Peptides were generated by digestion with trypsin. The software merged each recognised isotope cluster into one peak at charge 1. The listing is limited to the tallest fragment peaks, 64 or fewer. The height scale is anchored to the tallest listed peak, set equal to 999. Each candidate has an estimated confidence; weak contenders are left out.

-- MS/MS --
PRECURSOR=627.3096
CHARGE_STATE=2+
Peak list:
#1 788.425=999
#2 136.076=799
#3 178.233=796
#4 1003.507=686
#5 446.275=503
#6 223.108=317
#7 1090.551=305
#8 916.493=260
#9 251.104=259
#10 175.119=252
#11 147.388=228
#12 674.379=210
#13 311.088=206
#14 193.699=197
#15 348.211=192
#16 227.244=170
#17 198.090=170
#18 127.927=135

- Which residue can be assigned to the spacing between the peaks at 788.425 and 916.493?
  Gap 128.068: glutamine (Q), residue mass 128.059.

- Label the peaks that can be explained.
  788.425 is y7, 136.076 is imm(Y), 1003.507 is y9, 446.275 is y4, 223.108 is a2, 1090.551 is y10, 916.493 is y8, 251.104 is b2, 175.119 is y1, 674.379 is y6

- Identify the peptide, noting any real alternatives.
  * YSSQNDITAVR	99%

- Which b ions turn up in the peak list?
  b2.